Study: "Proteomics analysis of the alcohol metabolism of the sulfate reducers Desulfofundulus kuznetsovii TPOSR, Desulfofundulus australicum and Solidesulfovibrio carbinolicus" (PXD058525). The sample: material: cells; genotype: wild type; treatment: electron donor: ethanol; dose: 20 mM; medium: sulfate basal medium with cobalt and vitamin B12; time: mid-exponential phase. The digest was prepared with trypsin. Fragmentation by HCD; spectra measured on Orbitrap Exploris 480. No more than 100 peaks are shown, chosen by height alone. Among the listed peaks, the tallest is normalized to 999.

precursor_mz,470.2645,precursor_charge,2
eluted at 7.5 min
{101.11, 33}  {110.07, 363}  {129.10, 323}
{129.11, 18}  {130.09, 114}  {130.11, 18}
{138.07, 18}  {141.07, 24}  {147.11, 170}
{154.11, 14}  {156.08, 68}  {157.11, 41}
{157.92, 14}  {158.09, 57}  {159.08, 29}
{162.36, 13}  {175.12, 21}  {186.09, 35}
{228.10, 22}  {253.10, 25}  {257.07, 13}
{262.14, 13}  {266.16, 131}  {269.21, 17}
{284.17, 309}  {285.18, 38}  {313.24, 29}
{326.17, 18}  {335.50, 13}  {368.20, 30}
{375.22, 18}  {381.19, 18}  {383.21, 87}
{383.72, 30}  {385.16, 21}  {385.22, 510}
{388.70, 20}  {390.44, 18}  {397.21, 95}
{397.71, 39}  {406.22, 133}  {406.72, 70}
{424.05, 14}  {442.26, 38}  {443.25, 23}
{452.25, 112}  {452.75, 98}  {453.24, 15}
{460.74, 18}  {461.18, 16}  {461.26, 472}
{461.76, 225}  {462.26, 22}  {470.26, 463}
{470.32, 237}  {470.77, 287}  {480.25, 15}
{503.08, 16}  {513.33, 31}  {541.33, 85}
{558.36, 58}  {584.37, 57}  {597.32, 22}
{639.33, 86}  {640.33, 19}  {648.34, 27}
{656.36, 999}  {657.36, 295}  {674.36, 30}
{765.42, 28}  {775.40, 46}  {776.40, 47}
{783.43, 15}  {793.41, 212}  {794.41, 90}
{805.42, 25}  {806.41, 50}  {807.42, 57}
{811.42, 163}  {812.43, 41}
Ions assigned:
147.11 → y1
284.17 → y2
442.26 → b3
541.33 → b4
656.36 → b5
793.41 → b6
397.21 → b6^2
129.10 → y1-H2O
130.09 → y1-NH3
266.16 → y2-H2O
381.19 → y3-H2O
480.25 → y4-H2O
765.42 → y6-H2O
383.21 → y6-H2O^2
639.33 → b5-NH3
775.40 → b6-H2O
776.40 → b6-NH3
388.70 → b6-NH3^2
129.11 → a1
513.33 → a4
461.26 → precursor-H2O^2
470.26 → precursor^2
253.10 → int(DH)
101.11 → imm. K
110.07 → imm. H
130.11 → y1-H2O 13C
285.18 → y2 13C
397.71 → b6^2 13C
461.76 → precursor-H2O^2 13C
462.26 → precursor-H2O^2 13C2
470.77 → precursor^2 13C
640.33 → b5-NH3 13C
657.36 → b5 13C
794.41 → b6 13C
Peptide: RWVVDHK - 0.98
Modified residues: none
Calculated mass: 938.5086 Da
Mass error: +6.2 ppm
Share of listed intensity explained: 69%
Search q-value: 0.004
Peptide ends: one end was not made by the enzyme
Order not shown by the fragments: R1-V3